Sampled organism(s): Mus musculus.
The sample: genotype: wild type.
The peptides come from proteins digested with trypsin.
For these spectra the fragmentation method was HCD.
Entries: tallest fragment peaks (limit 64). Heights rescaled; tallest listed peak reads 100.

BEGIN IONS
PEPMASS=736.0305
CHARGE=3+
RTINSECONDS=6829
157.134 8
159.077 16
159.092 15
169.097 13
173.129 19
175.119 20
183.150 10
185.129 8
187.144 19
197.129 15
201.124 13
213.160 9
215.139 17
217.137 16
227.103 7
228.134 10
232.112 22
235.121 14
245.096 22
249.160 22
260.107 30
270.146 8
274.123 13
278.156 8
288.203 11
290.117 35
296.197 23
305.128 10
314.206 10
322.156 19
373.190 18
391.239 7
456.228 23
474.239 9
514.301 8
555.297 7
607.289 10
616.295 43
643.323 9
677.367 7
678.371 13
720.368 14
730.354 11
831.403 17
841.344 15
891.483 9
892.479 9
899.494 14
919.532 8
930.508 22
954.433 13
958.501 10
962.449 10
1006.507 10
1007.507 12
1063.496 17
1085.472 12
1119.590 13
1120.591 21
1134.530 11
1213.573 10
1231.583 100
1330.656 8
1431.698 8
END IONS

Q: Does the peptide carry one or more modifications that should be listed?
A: The answer is yes: carbamidomethylation on C5.

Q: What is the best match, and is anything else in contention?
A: SAMLC[+57.0215]VLTVPATMTSHDLMK
Match confidence: near certain, 99%

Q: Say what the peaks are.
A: 159.077 = b2+, 270.146 = int PAT, 278.156 = y2+, 290.117 = b3+, 296.197 = int VLT-H2O, 314.206 = int VLT, 373.190 = int LC[+57.0215]V, 391.239 = y3+, 474.239 = int C[+57.0215]VLT, 607.289 = y11-H2O++, 616.295 = y11++, 643.323 = y5+, 730.354 = y6+, 831.403 = y7+, 962.449 = y8+, 1063.496 = y9+, 1134.530 = y10+, 1213.573 = y11-H2O+, 1231.583 = y11+, 1330.656 = y12+, 1431.698 = y13+